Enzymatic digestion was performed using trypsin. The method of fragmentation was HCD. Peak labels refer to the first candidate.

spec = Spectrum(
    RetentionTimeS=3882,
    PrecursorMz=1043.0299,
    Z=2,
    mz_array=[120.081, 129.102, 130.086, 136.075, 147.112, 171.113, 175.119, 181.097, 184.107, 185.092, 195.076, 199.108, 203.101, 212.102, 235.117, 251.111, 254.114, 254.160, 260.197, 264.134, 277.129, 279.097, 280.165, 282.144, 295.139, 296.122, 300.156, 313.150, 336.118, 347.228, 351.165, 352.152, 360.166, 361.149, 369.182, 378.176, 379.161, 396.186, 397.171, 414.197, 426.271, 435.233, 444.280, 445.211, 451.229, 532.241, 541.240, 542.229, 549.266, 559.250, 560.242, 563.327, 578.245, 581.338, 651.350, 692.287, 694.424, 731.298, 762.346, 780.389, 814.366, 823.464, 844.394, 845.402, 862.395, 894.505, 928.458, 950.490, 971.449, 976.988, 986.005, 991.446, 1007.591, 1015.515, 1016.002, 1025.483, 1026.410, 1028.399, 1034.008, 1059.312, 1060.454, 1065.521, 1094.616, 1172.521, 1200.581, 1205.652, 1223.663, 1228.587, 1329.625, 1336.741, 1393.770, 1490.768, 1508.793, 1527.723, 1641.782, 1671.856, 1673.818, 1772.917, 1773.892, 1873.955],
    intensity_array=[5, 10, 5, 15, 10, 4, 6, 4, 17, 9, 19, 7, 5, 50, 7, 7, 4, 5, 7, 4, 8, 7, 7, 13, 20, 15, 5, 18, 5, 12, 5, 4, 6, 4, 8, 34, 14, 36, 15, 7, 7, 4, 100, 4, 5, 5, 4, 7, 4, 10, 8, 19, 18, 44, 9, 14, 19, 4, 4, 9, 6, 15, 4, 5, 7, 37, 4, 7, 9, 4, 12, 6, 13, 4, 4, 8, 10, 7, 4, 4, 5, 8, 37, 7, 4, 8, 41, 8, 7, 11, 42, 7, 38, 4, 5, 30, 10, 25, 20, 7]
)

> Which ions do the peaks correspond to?
129.102 y1-H2O; 130.086 y1-NH3; 136.075 imm. Y; 147.112 y1; 171.113 internal GL; 181.097 internal PT-H2O; 184.107 a2; 185.092 internal PS; 195.076 b2-NH3; 199.108 internal PT; 203.101 internal TT; 212.102 b2; 235.117 internal HP; 260.197 y2; 279.097 internal YD; 282.144 internal PTT-H2O; 295.139 b3-H2O; 296.122 b3-NH3; 300.156 internal PTT; 313.150 b3; 336.118 internal YDG; 347.228 y3; 396.186 b4-H2O; 397.171 b4-NH3; 414.197 b4; 426.271 y4-H2O; 435.233 internal IHPS; 444.280 y4; 451.229 internal AEIH; 559.250 b5-H2O; 560.242 b5-NH3; 563.327 y5-H2O; 578.245 internal PTTYD; 581.338 y5; 692.287 b6; 694.424 y6; 731.298 b7-H2O; 823.464 y7; 844.394 b8-H2O; 862.395 b8; 894.505 y8; 976.988 y18-H2O 2+; 986.005 y18 2+; 991.446 b9; 1007.591 y9; 1060.454 b10-H2O; 1094.616 y10; 1205.652 y11-H2O; 1223.663 y11; 1336.741 y12; 1393.770 y13; 1490.768 y14-H2O; 1508.793 y14; 1641.782 b15; 1671.856 y15; 1772.917 y16; 1873.955 y17

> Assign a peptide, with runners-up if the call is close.
NPTTYDGLESIAEIHPSIK (99%)

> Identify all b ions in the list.
b2, b3, b4, b6, b8, b9 and b15.